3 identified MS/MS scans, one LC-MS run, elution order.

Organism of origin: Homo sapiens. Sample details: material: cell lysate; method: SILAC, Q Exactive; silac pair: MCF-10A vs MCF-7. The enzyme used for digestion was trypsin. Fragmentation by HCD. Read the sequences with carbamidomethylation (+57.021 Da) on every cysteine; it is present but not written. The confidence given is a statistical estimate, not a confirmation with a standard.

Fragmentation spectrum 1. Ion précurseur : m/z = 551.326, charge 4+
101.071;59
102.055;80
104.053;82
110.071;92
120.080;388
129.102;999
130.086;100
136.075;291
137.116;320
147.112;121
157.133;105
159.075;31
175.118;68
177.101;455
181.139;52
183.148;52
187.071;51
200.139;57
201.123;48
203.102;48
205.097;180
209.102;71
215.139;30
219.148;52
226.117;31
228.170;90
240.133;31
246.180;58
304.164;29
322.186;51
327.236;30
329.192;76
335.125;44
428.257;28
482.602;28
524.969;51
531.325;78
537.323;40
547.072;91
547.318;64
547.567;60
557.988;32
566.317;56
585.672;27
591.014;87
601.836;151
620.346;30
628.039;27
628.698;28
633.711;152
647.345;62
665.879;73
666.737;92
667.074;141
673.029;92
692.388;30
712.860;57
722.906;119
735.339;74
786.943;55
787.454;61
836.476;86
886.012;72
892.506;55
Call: GFVKVVKNKAYFKRYQVK, 0.99
PTMs: none; Measured neutral mass: 2201.275 Da
Explained peaks: 101.071 -> Q immonium, 120.080 -> F immonium, 129.102 -> y1-H2O+, 130.086 -> y1-NH3+, 136.075 -> Y immonium, 147.112 -> y1+, 177.101 -> a2+, 200.139 -> int. KA, 205.097 -> b2+, 228.170 -> y2-H2O+, 246.180 -> y2+, 304.164 -> b3+, 327.236 -> int. VKV, 428.257 -> b8-NH3++, 524.969 -> y12+++, 531.325 -> b5+, 547.072 -> prec-NH3++++, 547.318 -> prec-NH3++++ 13C, 547.567 -> prec-NH3++++ 13C2, 557.988 -> y13+++, 566.317 -> y8++, 591.014 -> y14+++, 601.836 -> y9++, 633.711 -> y15+++, 665.879 -> y10++, 666.737 -> y16+++, 667.074 -> y16+++ 13C, 722.906 -> y11++, 786.943 -> y12++, 836.476 -> y13++, 886.012 -> y14++

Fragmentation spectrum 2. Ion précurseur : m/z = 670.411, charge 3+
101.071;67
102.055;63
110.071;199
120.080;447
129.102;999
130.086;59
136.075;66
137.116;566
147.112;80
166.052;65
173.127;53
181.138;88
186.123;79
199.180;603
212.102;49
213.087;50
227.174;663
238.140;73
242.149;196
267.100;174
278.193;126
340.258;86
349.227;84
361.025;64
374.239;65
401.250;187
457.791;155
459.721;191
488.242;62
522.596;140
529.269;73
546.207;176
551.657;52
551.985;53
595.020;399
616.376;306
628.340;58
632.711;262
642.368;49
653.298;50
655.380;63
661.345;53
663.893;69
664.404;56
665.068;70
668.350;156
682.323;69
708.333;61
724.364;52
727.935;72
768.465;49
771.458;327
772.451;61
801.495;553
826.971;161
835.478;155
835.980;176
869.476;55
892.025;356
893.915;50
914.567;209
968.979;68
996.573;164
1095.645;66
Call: ILLQSKNAGAVIGKGGKNIK, 0.99
PTMs: none; Measured neutral mass: 2008.211 Da
Explained peaks: 101.071 -> Q immonium, 129.102 -> y1-H2O+, 130.086 -> y1-NH3+, 147.112 -> y1+, 186.123 -> int. GK, 199.180 -> a2+, 227.174 -> b2+, 242.149 -> int. LQ, 340.258 -> b3+, 374.239 -> y3+, 401.250 -> y8++, 457.791 -> y9++, 595.020 -> y18+++, 616.376 -> y6+, 632.711 -> y19+++, 655.380 -> y14-NH3++, 663.893 -> y14++, 664.404 -> prec-H2O+++, 727.935 -> y15++, 771.458 -> y16++, 801.495 -> y8+, 826.971 -> y17-NH3++, 835.478 -> y17++, 835.980 -> y17++ 13C, 892.025 -> y18++, 914.567 -> y9+, 996.573 -> b10+, 1095.645 -> b11+

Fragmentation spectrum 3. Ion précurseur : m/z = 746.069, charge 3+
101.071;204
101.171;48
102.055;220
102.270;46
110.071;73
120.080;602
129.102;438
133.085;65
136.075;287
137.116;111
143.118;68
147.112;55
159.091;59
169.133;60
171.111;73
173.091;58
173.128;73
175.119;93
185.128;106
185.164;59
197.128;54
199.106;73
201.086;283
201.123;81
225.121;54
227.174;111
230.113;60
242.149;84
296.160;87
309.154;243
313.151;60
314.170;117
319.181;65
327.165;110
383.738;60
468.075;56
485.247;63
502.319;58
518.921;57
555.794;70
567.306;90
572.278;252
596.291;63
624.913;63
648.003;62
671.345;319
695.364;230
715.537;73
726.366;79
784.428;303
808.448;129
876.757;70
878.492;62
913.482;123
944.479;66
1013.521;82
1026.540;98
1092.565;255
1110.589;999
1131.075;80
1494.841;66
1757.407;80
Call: EALAQTVLAEVPTQLVSYFR at M+1, 0.90
PTMs: none; Measured neutral mass: 2235.185 Da (M+1 peak)
Explained peaks: 101.071 -> Q immonium, 102.055 -> a1+, 120.080 -> F immonium, 136.075 -> Y immonium, 169.133 -> int. VP-CO, 171.111 -> int. PT-CO, 173.091 -> a2+, 173.128 -> int. TV-CO, 175.119 -> y1+, 185.128 -> int. AL, 197.128 -> int. VP, 199.106 -> int. PT, 201.086 -> b2+, 201.123 -> int. TV, 230.113 -> int. QT, 242.149 -> int. QL, 296.160 -> b3-H2O+, 309.154 -> int. PTQ-H2O, 314.170 -> b3+, 327.165 -> int. PTQ, 485.247 -> y3+, 555.794 -> y9++, 572.278 -> y4+, 671.345 -> y5+, 695.364 -> b7-H2O+, 784.428 -> y6+, 808.448 -> b8-H2O+, 1026.540 -> b10+, 1110.589 -> y9+